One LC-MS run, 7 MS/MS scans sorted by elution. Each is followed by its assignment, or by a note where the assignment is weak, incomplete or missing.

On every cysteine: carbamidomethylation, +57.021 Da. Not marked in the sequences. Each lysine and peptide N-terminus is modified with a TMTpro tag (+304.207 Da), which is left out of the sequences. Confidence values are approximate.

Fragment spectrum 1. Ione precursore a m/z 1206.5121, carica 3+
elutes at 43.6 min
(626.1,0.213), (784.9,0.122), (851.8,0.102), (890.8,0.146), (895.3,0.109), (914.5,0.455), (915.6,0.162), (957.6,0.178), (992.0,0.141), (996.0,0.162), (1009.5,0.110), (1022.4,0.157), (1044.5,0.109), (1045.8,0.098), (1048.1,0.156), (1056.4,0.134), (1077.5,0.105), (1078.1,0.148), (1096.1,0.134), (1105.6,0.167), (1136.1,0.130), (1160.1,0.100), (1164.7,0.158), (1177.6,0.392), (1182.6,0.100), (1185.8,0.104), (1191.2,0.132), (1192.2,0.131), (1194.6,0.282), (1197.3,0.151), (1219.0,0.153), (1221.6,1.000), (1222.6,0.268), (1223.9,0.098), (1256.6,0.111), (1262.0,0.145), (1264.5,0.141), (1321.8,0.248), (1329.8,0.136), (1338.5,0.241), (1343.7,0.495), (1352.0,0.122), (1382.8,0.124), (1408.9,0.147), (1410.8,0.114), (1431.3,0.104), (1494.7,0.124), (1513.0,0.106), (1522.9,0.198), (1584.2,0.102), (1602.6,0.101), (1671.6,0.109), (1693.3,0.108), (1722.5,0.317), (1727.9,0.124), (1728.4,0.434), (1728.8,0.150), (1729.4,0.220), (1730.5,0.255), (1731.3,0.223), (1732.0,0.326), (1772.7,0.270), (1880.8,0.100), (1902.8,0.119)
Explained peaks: {"914.5": "y10", "1077.5": "y11", "1164.7": "y12", "1221.6": "y13", "1048.1": "y24++", "1431.3": "y34++", "957.6": "b8", "1264.5": "b11", "1408.9": "b13", "1522.9": "b15", "1772.7": "b17", "1044.5": "b9 or b22++", "915.6": "y10 isotope", "1222.6": "y13 isotope"}
Suggested sequence: GSYGSGGSSYGSGGGSYGSGGGGGGHGSYGSGSSSGGYR with an M+1 precursor
Est. probability: 40%

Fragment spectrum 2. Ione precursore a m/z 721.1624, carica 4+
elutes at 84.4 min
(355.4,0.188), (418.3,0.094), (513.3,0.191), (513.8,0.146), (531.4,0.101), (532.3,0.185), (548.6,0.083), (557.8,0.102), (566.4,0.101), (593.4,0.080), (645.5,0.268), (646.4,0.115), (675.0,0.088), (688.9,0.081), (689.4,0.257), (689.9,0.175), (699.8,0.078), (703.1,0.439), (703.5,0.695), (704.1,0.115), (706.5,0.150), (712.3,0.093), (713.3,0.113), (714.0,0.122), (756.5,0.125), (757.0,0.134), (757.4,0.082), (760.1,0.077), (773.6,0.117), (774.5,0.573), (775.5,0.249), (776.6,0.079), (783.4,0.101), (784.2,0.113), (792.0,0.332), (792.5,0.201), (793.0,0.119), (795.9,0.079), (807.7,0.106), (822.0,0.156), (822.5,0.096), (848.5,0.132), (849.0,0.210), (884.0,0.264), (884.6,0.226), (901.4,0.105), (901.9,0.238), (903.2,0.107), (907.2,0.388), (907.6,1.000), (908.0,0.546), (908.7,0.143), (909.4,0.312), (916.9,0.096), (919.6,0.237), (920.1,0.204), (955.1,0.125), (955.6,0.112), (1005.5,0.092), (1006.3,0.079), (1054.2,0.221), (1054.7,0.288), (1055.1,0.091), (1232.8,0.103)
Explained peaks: {"532.3": "y7++", "675.0": "y10++", "792.0": "y12++", "848.5": "y13++", "884.0": "y14++", "919.6": "y15++", "955.1": "y16++", "1005.5": "y17++", "1054.2": "y18++", "703.5": "y18+++", "822.0": "y21+++", "418.3": "b1", "531.4": "b2", "645.5": "b3", "774.5": "b4", "795.9": "b13++", "909.4": "b15++", "513.3": "b2-H2O", "756.5": "y11++ or b4-H2O", "646.4": "b3 isotope", "775.5": "b4 isotope"}
Suggested sequence: IINEPTAAAIAYGLDKGGRGER with an M+1 precursor
Est. probability: 99%
Explained intensity: 38% | Bond coverage: 13 of 21 | Stretches of unproven order: A11-Y12, L14-D15, K16-R22

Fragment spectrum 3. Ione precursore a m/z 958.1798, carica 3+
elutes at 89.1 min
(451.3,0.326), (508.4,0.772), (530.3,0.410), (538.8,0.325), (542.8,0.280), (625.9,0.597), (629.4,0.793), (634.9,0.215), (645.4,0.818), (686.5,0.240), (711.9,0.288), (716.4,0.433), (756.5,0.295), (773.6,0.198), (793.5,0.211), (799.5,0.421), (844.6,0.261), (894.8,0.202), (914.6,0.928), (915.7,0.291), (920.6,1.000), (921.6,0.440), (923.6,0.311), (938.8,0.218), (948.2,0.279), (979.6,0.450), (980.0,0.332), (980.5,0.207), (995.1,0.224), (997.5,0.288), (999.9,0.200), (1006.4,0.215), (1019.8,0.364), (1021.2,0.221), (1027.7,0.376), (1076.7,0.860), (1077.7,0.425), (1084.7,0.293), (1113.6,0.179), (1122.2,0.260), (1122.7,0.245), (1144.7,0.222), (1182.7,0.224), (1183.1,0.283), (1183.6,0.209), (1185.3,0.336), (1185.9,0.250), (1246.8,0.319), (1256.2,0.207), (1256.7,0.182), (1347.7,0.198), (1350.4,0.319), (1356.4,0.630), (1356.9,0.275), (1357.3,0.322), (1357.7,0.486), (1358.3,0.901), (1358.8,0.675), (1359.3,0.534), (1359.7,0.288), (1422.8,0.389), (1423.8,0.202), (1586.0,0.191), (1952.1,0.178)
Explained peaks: {"451.3": "y1", "508.4": "y2", "645.4": "y3", "773.6": "y4", "920.6": "y5", "1076.7": "y7", "538.8": "y7++", "1422.8": "y10", "711.9": "y10++", "1586.0": "y11", "793.5": "y11++", "894.8": "y13++", "979.6": "y15++", "1122.2": "y18++", "530.3": "b3", "629.4": "b4", "686.5": "b5", "799.5": "b6", "914.6": "b7", "1027.7": "b8", "1084.7": "b9", "542.8": "b9++", "1952.1": "b17", "1183.1": "b20++", "756.5": "y4-NH3", "634.9": "b11-H2O++", "716.4": "b12-H2O++", "915.7": "b7 isotope", "921.6": "y5 isotope", "1077.7": "y7 isotope", "1423.8": "y10 isotope"}
Suggested sequence: GPAVGIDLGTTYSCVGVFQHGK with an M+1 precursor
Est. probability: 60%

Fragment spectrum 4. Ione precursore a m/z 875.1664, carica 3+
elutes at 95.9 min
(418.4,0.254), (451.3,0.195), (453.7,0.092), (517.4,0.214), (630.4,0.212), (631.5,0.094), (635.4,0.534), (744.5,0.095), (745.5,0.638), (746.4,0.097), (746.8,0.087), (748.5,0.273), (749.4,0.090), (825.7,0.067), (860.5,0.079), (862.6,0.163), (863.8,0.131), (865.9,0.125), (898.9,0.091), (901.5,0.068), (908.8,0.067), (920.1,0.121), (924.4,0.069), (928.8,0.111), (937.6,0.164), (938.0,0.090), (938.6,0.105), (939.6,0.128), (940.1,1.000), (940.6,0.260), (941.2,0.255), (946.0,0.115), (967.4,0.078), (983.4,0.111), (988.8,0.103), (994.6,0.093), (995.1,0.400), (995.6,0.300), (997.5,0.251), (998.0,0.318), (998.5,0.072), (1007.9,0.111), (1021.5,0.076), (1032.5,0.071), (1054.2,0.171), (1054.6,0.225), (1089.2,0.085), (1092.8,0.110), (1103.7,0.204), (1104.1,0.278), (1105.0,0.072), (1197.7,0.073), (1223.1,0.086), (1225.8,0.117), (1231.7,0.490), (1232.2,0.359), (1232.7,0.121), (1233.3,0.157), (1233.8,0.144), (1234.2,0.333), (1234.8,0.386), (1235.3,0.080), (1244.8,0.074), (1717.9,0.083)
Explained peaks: {"451.3": "y1", "635.4": "y3", "940.1": "y14++", "998.0": "y15++", "1054.2": "y16++", "1103.7": "y17++", "418.4": "b1", "517.4": "b2", "630.4": "b3", "745.5": "b4", "937.6": "b14++", "995.1": "b15++", "988.8": "y15-H2O++", "928.8": "b14-H2O++", "631.5": "b3 isotope", "746.4": "b4 isotope"}
Suggested sequence: LVIN(+0.98)GSPITIFQERDPSK
Est. probability: 75%
Competing matches: LVINGSPITIFQ(+0.98)ERDPSK [5%]
The doubt is over which residue is modified.

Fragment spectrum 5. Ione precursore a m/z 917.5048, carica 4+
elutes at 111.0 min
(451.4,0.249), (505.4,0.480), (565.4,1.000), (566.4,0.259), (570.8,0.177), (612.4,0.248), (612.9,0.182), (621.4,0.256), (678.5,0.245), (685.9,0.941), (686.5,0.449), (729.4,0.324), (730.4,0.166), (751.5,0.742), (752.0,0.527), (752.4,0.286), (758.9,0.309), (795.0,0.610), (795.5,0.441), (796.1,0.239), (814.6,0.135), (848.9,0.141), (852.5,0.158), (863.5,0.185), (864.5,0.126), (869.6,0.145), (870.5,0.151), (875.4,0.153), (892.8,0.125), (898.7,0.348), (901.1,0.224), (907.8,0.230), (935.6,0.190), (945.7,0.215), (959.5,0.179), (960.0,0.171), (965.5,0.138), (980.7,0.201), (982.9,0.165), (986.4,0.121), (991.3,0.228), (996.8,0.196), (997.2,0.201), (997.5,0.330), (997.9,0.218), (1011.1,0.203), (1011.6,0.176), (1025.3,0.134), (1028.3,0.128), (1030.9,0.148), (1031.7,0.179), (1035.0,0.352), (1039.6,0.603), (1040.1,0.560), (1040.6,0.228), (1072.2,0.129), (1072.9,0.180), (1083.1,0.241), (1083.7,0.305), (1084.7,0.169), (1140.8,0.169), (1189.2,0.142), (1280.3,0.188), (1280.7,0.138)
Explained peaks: {"451.4": "y1", "565.4": "y2", "678.5": "y3", "863.5": "y5", "982.9": "y15++", "1011.1": "y16++", "1039.6": "y17++", "1083.1": "y18++", "505.4": "b2", "869.6": "b6", "1140.8": "b9", "959.5": "b17++ or y6-NH3", "566.4": "y2 isotope", "864.5": "y5 isotope"}
Suggested sequence: TVPPAVTGITFLSGGQSEEEASINLNAINK with an M+1 precursor
Est. probability: 70%
Competing matches: TVPPAVTGITFLSGGQ(+0.98)SEEEASINLNAINK [5%]
Deamidation and a 13C precursor both add about 1 Da.

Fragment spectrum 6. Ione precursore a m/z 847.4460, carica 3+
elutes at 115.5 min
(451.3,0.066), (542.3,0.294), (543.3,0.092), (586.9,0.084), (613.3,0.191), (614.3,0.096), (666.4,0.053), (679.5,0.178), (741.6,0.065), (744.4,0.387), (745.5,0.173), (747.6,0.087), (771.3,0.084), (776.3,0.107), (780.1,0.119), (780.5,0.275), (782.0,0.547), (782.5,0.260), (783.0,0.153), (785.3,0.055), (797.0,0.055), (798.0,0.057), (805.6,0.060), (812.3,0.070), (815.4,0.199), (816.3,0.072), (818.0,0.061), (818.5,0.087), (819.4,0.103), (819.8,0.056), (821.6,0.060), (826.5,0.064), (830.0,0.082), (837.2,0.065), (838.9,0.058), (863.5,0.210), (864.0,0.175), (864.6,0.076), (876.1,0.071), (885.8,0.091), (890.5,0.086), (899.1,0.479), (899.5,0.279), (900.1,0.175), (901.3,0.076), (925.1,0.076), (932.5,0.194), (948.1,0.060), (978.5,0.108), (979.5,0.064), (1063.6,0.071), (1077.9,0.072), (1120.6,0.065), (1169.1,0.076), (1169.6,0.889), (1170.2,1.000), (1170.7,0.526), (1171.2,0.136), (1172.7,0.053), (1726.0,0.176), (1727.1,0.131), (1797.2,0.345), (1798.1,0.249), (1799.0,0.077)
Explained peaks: {"744.4": "y8", "815.4": "y9", "978.5": "y10", "1172.7": "b9", "586.9": "b9++", "782.0": "b12++", "1726.0": "b13", "863.5": "b13++", "1797.2": "b14", "899.1": "b14++", "1169.6": "b20++", "747.6": "a5", "745.5": "y8 isotope", "816.3": "y9 isotope", "979.5": "y10 isotope", "1727.1": "b13 isotope", "1798.1": "b14 isotope"}
Suggested sequence: IVGNSGLNIYNLYAPCAGGVPS
Est. probability: 60%

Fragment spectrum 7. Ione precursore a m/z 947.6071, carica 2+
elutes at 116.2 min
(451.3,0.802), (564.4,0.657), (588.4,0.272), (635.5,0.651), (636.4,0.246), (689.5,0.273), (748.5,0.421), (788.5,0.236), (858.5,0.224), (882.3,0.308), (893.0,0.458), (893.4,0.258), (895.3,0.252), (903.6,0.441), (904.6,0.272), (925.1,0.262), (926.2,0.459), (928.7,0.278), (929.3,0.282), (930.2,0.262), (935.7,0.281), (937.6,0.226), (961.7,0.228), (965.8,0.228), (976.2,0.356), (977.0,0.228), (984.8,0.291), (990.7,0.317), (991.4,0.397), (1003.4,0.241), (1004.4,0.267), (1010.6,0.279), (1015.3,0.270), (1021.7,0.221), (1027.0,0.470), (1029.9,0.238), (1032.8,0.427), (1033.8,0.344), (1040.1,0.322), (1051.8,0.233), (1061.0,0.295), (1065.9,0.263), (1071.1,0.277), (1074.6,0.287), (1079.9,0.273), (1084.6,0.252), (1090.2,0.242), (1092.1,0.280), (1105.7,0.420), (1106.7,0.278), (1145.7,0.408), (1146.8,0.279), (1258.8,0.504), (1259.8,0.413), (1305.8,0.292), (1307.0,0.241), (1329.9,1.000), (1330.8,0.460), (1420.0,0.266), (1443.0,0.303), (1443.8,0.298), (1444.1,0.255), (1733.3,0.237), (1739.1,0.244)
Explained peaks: {"451.3": "y1", "564.4": "y2", "635.5": "y3", "748.5": "y4", "990.7": "y6", "1105.7": "y7", "1305.8": "y9", "588.4": "b3", "689.5": "b4", "788.5": "b5", "903.6": "b6", "1032.8": "b7", "1145.7": "b8", "1258.8": "b9", "1329.9": "b10", "1443.0": "b11", "636.4": "y3 isotope", "904.6": "b6 isotope", "1033.8": "b7 isotope", "1106.7": "y7 isotope", "1146.8": "b8 isotope", "1259.8": "b9 isotope", "1307.0": "y9 isotope", "1330.8": "b10 isotope", "1443.8": "b11 isotope"}
Suggested sequence: GIITVDELLAIK with an M+1 precursor
Est. probability: 99%
Explained intensity: 48% | Bond coverage: 9 of 11 | Stretches of unproven order: G1-I3

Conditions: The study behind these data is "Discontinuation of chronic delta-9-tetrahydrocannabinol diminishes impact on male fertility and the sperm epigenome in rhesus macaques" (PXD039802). Sample source (organism): Macaca mulatta. Sample details: run type: fraction series; material: seminal fluid; mixed conditions: pre-THC, moderate THC, heavy THC and post-discontinuation samples plus pooled reference. Proteolysis was carried out with trypsin. Measured on Orbitrap Fusion. MS2 resolution: low (0.5 m/z tolerance).